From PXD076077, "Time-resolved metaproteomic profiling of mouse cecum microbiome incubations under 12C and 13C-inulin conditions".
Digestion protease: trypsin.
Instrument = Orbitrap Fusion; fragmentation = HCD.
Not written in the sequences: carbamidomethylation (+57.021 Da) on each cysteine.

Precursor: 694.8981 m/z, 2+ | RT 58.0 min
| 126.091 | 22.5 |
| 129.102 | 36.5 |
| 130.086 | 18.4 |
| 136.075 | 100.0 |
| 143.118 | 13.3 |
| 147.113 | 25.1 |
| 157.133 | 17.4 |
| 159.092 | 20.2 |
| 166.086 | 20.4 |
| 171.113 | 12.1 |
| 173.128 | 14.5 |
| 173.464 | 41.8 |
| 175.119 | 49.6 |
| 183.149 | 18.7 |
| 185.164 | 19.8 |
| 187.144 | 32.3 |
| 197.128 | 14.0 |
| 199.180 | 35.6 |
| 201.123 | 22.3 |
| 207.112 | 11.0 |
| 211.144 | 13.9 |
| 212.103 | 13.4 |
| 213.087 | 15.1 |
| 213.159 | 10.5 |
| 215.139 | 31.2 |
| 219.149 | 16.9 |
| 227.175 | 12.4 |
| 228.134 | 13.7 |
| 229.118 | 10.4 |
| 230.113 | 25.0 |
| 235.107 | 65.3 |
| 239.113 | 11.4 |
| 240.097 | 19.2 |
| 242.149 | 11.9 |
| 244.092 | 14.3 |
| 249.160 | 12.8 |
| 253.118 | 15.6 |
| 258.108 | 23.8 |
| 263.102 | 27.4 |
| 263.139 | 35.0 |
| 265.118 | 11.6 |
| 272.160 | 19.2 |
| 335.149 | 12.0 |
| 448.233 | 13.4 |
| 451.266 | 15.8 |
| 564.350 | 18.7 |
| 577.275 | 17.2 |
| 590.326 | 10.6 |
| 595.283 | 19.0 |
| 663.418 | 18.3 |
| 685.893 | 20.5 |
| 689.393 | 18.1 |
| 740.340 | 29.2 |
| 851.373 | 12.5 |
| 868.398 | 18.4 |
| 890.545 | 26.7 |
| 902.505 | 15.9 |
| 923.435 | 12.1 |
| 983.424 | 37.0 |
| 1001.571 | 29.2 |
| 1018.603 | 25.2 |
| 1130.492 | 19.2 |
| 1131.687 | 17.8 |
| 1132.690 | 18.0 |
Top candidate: QEIQNLVILYR
Chance of being right: 99%
Modified residues: none | Calculated mass: 1387.7823 Da | Precursor mass error: -0.5 ppm | Precursor neutral mass: 1387.782 Da | Order taken from the database: Q1-E2, N5-L6, L9-Y10
Peak labels: 136.08 is immonium Y, 175.12 is y1, 230.11 is a2, 240.10 is b2-H2O, 258.11 is b2, 451.27 is y3, 564.35 is y4, 595.28 is b5-H2O, 663.42 is y5, 685.89 is precursor-H2O^2, 890.55 is y7, 1001.57 is y8-NH3, 1018.60 is y8, 1131.69 is y9, 1132.69 is y9 iso1